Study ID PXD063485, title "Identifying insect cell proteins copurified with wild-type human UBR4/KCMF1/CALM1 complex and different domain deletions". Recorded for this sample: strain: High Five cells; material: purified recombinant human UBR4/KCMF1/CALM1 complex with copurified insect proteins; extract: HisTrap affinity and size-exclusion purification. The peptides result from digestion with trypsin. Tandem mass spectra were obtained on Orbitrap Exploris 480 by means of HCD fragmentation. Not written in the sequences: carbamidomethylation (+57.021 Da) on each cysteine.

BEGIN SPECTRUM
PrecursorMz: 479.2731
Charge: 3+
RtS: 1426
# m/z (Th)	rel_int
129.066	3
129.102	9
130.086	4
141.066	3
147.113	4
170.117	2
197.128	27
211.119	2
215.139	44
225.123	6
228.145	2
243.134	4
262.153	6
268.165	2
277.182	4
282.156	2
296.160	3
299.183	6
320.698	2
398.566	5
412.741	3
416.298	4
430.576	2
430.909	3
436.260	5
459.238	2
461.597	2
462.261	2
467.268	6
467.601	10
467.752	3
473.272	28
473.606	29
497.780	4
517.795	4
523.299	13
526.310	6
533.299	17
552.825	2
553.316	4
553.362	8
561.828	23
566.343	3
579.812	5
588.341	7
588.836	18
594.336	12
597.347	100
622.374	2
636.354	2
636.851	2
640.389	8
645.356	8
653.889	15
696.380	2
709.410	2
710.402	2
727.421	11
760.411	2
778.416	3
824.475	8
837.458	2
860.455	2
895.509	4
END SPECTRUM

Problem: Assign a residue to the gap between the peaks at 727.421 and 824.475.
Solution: The separation is 97.054, consistent with proline (P) at residue mass 97.053.

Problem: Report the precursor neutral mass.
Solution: The expression (m/z − 1.00728) × 3 evaluates to 1434.797 Da.

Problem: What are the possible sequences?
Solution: ELAARAPSSHRLK
Match probability: 0.90

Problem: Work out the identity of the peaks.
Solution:
147.113	y(1) +K
416.298	y(3) +RL
553.362	y(4) +H
277.182	y(4)++
640.389	y(5) +S
320.698	y(5)++
727.421	y(6) +S
824.475	y(7) +P
412.741	y(7)++
895.509	y(8) +A
526.310	y(9)++ +R
561.828	y(10)++ +A
597.347	y(11)++ +A
398.566	y(11)+++
653.889	y(12)++ +L
436.260	y(12)+++
243.134	b(2) +EL
645.356	b(12)++
129.102	y(1)-H2O
130.086	y(1)-NH3
622.374	y(5)-H2O
517.795	y(9)-NH3++
552.825	y(10)-H2O++
553.316	y(10)-NH3++
588.341	y(11)-H2O++
588.836	y(11)-NH3++
225.123	b(2)-H2O
296.160	b(3)-H2O
523.299	b(5)-H2O
262.153	b(5)-H2O++
594.336	b(6)-H2O
778.416	b(8)-H2O
579.812	b(11)-H2O++
636.354	b(12)-H2O++
215.139	a(2)
473.272	precursor-H2O+++
228.145	AR internal
299.183	AAR internal
473.606	precursor-H2O+++ isotope
636.851	b(12)-H2O++ isotope